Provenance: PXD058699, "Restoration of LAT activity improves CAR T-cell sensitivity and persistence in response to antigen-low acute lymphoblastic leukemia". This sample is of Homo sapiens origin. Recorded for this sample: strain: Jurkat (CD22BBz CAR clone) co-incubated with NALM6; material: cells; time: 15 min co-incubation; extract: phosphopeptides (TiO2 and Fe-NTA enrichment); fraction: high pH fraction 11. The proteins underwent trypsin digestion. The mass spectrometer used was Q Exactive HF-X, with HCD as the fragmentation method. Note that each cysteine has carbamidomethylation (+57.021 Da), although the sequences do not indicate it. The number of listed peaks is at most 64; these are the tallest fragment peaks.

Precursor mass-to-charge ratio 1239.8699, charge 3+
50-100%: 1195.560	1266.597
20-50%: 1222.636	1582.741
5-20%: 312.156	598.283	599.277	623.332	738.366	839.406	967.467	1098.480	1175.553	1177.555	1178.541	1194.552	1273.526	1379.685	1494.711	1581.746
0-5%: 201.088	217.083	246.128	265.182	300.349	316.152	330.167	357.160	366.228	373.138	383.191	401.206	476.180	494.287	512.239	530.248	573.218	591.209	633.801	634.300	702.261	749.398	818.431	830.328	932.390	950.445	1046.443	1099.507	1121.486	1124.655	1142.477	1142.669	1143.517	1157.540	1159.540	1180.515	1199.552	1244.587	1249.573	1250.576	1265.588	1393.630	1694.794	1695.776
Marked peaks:
201.088 → internal AE
217.083 → b2
265.182 → y2
312.156 → b3-H2O
316.152 → internal ISD
330.167 → b3
357.160 → internal PMQ
366.228 → y3
373.138 → internal QED
383.191 → b4-H2O
401.206 → b4
476.180 → internal SMQE
494.287 → y4
512.239 → b5-H2O
530.248 → b5
598.283 → y10++
599.277 → b6-H2O
623.332 → y5
633.801 → y11++
634.300 → y11++ isotope
738.366 → y6
749.398 → b7
818.431 → b8-H3PO4
839.406 → y7
950.445 → y8-NH3
967.467 → y8
1175.553 → b11-H3PO4
1177.555 → y10-H2O
1178.541 → y10-NH3
1195.560 → y10
1249.573 → y11-NH3
1250.576 → y11-NH3 isotope
1266.597 → y11
1273.526 → b11
1379.685 → y12
1393.630 → b13-H3PO4
1494.711 → y13
1581.746 → y14
1582.741 → y14 isotope
Sequence: ESIAESK(+4.03)S(+79.97)PEMSMQEDCISDIAPMQTDEQTNK(+4.03), probability 95%
Bonds covered: 18 of 31 | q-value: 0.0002 | Protein match: Protein O-GlcNAcase (OGA, O60502) | Protein positions: 504-535 | Organism: Homo sapiens | Measured neutral mass: 3716.588 Da | Residues the ladder does not order: E1-S2, S6-K7, S8-M11, S12-I18, P23-M24, N31-K32